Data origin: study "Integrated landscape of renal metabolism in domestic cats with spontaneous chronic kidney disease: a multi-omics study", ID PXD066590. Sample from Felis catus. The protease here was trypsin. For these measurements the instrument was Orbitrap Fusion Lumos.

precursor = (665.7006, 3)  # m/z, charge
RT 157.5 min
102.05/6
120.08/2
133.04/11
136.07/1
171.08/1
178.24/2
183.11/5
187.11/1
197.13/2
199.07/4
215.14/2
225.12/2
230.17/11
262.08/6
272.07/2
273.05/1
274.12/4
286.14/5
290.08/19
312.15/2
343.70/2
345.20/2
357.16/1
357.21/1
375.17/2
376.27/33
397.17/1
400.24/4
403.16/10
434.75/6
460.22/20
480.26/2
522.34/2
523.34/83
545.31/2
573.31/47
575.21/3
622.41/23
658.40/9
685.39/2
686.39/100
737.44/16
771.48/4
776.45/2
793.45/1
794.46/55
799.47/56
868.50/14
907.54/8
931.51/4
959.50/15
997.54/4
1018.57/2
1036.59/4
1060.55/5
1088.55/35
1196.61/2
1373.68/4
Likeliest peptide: (tmt)-DDLIIC(cam)EIGDVFK(tmt)
ID confidence: secure
Share of listed intensity explained: 90%; Species: Felis catus; Precursor neutral mass: 1994.080 Da; Residues whose order the peaks leave open: none
Assigned peaks: y1 376.27, y2 523.34, y3 622.41, y4 737.44, y5 794.46, y6 907.54, y7 1036.59, y8 1196.61, b1 345.20, b2 460.22, b3 573.31, b4 686.39, b5 799.47, b6 959.50, b7 1088.55, b10 1373.68, y5-H2O 776.45, y7-H2O 1018.57, a3 545.31, a4 658.40, a5 771.48, a6 931.51, a7 1060.55, C(cam)E-CO internal 262.08, C(cam)E-H2O internal 272.07, IC(cam) internal 274.12, IGD internal 286.14, C(cam)E internal 290.08, IC(cam)E internal 403.16, E immonium 102.05, F immonium 120.08, C(cam) immonium 133.04, intact tag 230.17